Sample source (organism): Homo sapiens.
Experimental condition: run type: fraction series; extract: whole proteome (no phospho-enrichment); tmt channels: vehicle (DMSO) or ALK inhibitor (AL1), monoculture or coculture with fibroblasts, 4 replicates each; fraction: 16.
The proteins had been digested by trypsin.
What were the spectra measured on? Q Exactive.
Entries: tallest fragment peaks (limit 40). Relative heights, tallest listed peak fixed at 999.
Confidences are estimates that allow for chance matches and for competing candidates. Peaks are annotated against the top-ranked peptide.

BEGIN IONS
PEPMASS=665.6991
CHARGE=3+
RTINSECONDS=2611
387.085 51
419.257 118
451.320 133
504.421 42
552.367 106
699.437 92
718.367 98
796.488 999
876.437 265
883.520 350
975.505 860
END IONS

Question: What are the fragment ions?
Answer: 419.257 = b1, 451.320 = y1, 552.367 = y2, 699.437 = y3, 718.367 = b4, 796.488 = y4, 876.437 = b6, 883.520 = y5, 975.505 = b7

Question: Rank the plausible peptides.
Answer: (tmtpro)-NPSDSAVHSPFTK(tmtpro)
ID confidence: confident

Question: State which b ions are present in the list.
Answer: b1, b4, b6 and b7.

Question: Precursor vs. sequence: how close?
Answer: Error +1.8 ppm vs. calculated m/z 665.6979.

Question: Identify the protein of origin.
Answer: Ubiquitin-associated protein 2-like (UBAP2L, Q14157), residues 408 to 420.